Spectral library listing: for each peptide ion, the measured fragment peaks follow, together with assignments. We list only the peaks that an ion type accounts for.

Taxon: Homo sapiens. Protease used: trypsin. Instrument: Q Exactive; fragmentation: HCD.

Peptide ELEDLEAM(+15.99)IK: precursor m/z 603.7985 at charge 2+
84.044 19 imm. E-H2O
84.081 8 imm. K-NH3
86.097 57 imm. L/I
102.056 51 a1
129.102 25 y1-H2O
130.086 7 y1-NH3
147.113 26 y1
201.123 43 int(DL-CO)
215.139 100 a2
225.123 26 b2-H2O
227.067 9 int(ED-H2O)
229.118 38 int(DL)
243.133 19 b2
245.077 22 int(ED)
260.197 20 y2
348.124 6 int(EAM(+15.99))
354.165 14 b3-H2O
358.162 5 int(LED)
407.232 8 y3
414.270 14 y4-CH4SO
478.267 21 y4
543.313 15 y5-CH4SO
607.314 17 y5
656.393 9 y6-CH4SO
720.395 7 y6
771.422 15 y7-CH4SO
Confidence: 0.99

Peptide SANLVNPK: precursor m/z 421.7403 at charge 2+
60.045 25 a1
70.066 30 imm. P
72.082 19 imm. V
84.081 21 imm. K-NH3
86.096 16 imm. L/I
87.056 32 imm. N
129.102 32 y1-H2O
130.086 14 y1-NH3
131.081 100 a2
147.112 19 y1
159.077 40 b2
200.140 24 int(NL-CO)
214.120 4 int(VN)
226.154 10 y2-H2O
228.134 15 int(NL)
244.166 57 y2
273.119 6 b3
327.201 6 int(NLV)
341.182 9 y3-NH3
358.207 21 y3
457.276 18 y4
570.362 5 y5
684.404 9 y6
Confidence: 0.99

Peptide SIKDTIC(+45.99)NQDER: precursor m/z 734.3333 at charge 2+
102.056 7 imm. E
158.093 6 y1-NH3
173.128 92 a2
175.119 49 y1
244.130 11 int(KD)
304.161 100 y2
426.238 8 b4-H2O
444.245 24 b4
661.284 12 y5
810.286 48 y6
923.366 23 y7
1024.417 47 y8
1139.443 60 y9
1267.536 8 y10
Confidence: 0.99

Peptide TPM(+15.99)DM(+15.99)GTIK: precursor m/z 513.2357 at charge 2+
74.061 30 a1
84.081 36 imm. K-NH3
86.097 40 imm. L/I
129.102 59 y1-H2O
130.086 53 y1-NH3
147.113 80 y1
171.113 42 a2
181.097 9 b2-H2O
199.108 18 b2
260.195 6 y2
360.124 8 int(PM(+15.99)D)
418.264 7 y4
430.712 100 y8-CH4SO²⁺
462.712 27 y8²⁺
501.303 17 y5-CH4SO
565.303 6 y5
616.327 21 y6-CH4SO
680.325 21 y6
827.366 6 y7
Confidence: 0.99